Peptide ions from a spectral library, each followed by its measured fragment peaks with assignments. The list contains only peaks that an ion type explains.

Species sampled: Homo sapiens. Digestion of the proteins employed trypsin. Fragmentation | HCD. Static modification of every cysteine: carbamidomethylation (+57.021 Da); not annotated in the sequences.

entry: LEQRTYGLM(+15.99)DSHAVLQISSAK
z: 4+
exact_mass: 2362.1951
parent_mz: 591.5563
m_z: [102.0546, 110.0704, 129.1015, 136.0751, 147.1124, 213.1588, 215.1390, 218.1488, 243.1344, 392.2160, 505.2985, 570.8262, 633.3652, 701.8532, 702.3547, 707.6942, 746.4525, 750.7123, 751.0457, 786.9180, 809.4028, 848.4426, 929.9776]
I: [98, 180, 170, 215, 213, 98, 355, 164, 164, 166, 130, 95, 117, 227, 306, 499, 183, 645, 1000, 215, 213, 107, 171]
ann: ["immonium E", "immonium H", "y1-H2O", "immonium Y", "y1", "internal VL", "a2", "y2", "b2", "y4", "y5", "y11 2+", "y6", "y13 2+", "y13 2+ M+1", "y19 3+", "y7", "y20 3+", "y20 3+ M+1", "y15 2+", "b14 2+", "b7", "b16 2+"]
Assignment confidence: 99%

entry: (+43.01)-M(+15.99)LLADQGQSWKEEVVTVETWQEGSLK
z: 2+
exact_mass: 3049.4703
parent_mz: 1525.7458
m_z: [129.1019, 191.0484, 240.1334, 304.1319, 315.1297, 353.2172, 404.2493, 417.2154, 488.2523, 533.2936, 644.3236, 661.3492, 788.3591, 847.4283, 948.4748, 1059.5038, 1077.5173, 1176.5857, 1216.0833, 1277.6293, 1376.7019, 1493.7346, 1494.2412, 1604.8203, 1733.8496, 1861.9548]
I: [156, 427, 195, 1000, 162, 176, 818, 546, 348, 543, 257, 465, 223, 549, 617, 161, 971, 319, 186, 719, 544, 226, 490, 332, 478, 346]
ann: ["y1-H2O", "b1", "b2-CH4SO", "b2", "internal ADQ", "b3-CH4SO", "y4", "b3", "b4", "y5", "y6-NH3", "y6", "b7", "y7", "y8", "y9-H2O", "y9", "y10", "y21-NH3 2+", "y11", "y12", "parent-CH4SO 2+", "parent-CH4SO 2+ M+1", "y14", "y15", "y16"]
Assignment confidence: 99%

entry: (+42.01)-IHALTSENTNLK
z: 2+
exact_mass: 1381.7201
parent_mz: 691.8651
m_z: [110.0714, 128.1070, 129.1024, 130.0871, 147.1126, 209.1049, 260.1972, 265.1656, 275.1501, 293.1608, 346.1875, 364.1961, 605.3189, 614.3202, 682.8628, 906.4561, 1090.5725]
I: [167, 302, 150, 50, 172, 66, 122, 225, 313, 416, 174, 186, 52, 372, 301, 262, 1000]
ann: ["immonium H", "a1", "y1-H2O", "y1-NH3", "y1", "internal HA", "y2", "a2", "b2-H2O", "b2", "b3-H2O", "b3", "y11-H2O 2+", "y11 2+", "parent-H2O 2+", "y8", "y10"]
Assignment confidence: 99%

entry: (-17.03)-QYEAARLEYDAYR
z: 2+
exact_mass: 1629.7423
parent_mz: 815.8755
m_z: [112.0868, 136.0754, 158.0917, 175.1185, 247.1057, 275.1015, 321.1554, 338.1826, 392.1861, 404.1441, 409.2181, 475.1806, 524.2455, 546.2236, 614.3083, 687.3047, 702.3176, 806.8661, 929.4365, 944.4514, 1068.5105, 1139.5526, 1222.5355, 1293.5686, 1428.6440, 1456.6420]
I: [18, 135, 50, 290, 60, 73, 98, 20, 19, 136, 1000, 145, 20, 25, 224, 171, 105, 82, 186, 157, 27, 72, 914, 195, 50, 122]
ann: ["immonium R-NH3", "immonium Y", "y1-NH3", "y1", "a2", "b2", "y2-NH3", "y2", "y3-NH3", "b3", "y3", "b4", "y4", "b5", "y10 2+", "y5", "b6", "parent-H2O 2+", "y7", "b8", "y8-NH3", "y9-NH3", "b10", "b11", "a12", "b12"]
Assignment confidence: 99%

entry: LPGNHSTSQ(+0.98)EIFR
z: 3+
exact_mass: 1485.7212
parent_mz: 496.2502
m_z: [110.0722, 120.0816, 175.1198, 183.1500, 269.1255, 305.1624, 322.1888, 406.1846, 435.2735, 458.5559, 493.2178, 544.2666, 553.2715, 564.3170, 630.2951, 675.3500, 678.3270, 678.8220, 687.3319, 693.3624, 780.3953, 881.4432, 950.4628, 968.4764]
I: [420, 218, 607, 195, 298, 233, 634, 420, 865, 186, 171, 220, 211, 1000, 188, 206, 431, 441, 713, 380, 728, 663, 156, 913]
ann: ["immonium H", "immonium F", "y1", "a2", "internal PGN", "y2-NH3", "y2", "internal PGNH", "y3", "y12 3+", "internal PGNHS", "y9-H2O 2+", "y9 2+", "y4", "y11-NH3 2+", "y5-H2O", "y12-H2O 2+", "y12-NH3 2+", "y12 2+", "y5", "y6", "y7", "y8-H2O", "y8"]
Assignment confidence: 99%

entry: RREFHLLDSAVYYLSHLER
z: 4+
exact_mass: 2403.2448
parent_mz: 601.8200
m_z: [110.0716, 136.0758, 175.1190, 225.0982, 277.6560, 304.1613, 321.1718, 338.1819, 377.7141, 417.2456, 459.2454, 476.7774, 534.2913, 540.7780, 554.3047, 568.8019, 577.8074, 597.5659, 597.8148, 604.3204, 604.8181, 613.3258, 641.3369, 654.3483, 662.8600, 744.3910, 754.4202, 825.9225, 882.4645, 916.9777, 917.4820, 1080.5470]
I: [114, 1000, 158, 63, 153, 78, 125, 50, 79, 207, 67, 44, 574, 61, 293, 127, 180, 64, 50, 75, 89, 726, 909, 62, 875, 706, 470, 310, 48, 51, 366, 156]
ann: ["immonium H", "immonium Y", "y1", "internal SH", "y4 2+", "y2", "y5 2+", "internal LSH", "y6 2+", "y3", "y7 2+", "b7 2+", "b8 2+", "y8 2+", "y4", "b9-H2O 2+", "b9 2+", "parent-NH3 4+", "parent-NH3 4+ M+1", "b10-H2O 2+", "b10-NH3 2+", "b10 2+", "y5", "b11-NH3 2+", "b11 2+", "b12 2+", "y6", "b13 2+", "b14 2+", "b15-H2O 2+", "y7", "y8"]
Assignment confidence: 99%